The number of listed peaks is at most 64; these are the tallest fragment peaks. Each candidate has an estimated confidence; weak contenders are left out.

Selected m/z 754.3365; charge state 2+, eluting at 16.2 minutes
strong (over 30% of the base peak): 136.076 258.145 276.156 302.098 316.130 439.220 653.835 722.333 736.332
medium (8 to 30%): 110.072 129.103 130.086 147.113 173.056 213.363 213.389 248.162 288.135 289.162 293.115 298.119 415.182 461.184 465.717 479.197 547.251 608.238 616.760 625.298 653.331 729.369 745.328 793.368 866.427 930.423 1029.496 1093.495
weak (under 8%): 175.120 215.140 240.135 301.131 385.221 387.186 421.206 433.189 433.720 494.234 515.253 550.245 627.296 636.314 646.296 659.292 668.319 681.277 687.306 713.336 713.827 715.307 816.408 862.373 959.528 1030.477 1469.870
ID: GDEIYHFNM[+15.9949]HTK, confident
Intensity explained: 42%
Backbone bonds with an ion: 9 of 11
Source protein: Hemopexin (hpx, Q6PHG2)
Measured neutral mass: 1506.658 Da
Fragment ions:
| m/z | ion |
|---|---|
| 110.07 | imm H |
| 129.10 | y1-H2O |
| 130.09 | y1-NH3 |
| 136.08 | imm Y |
| 147.11 | y1 |
| 173.06 | b2 |
| 248.16 | y2 |
| 302.10 | b3 |
| 385.22 | y3 |
| 387.19 | a4 |
| 415.18 | b4 |
| 433.72 | y7-CH4SO²⁺ |
| 465.72 | y7²⁺ |
| 515.25 | y8-CH4SO²⁺ |
| 547.25 | y8²⁺ |
| 636.31 | y10-CH4SO²⁺ |
| 646.30 | y5 |
| 668.32 | y10²⁺ |
| 681.28 | b11²⁺ |
| 687.31 | a6 |
| 715.31 | b6 |
| 722.33 | p-CH4SO²⁺ |
| 729.37 | y6-CH4SO |
| 745.33 | p-H2O²⁺ |
| 793.37 | y6 |
| 862.37 | b7 |
| 866.43 | y7-CH4SO |
| 930.42 | y7 |
| 1029.50 | y8-CH4SO |
| 1093.50 | y8 |

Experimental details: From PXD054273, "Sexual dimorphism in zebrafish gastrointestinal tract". organism=Danio rerio. The sample: material: gastrointestinal tract. The digestion used trypsin. MS/MS on Q Exactive HF, fragmentation by HCD.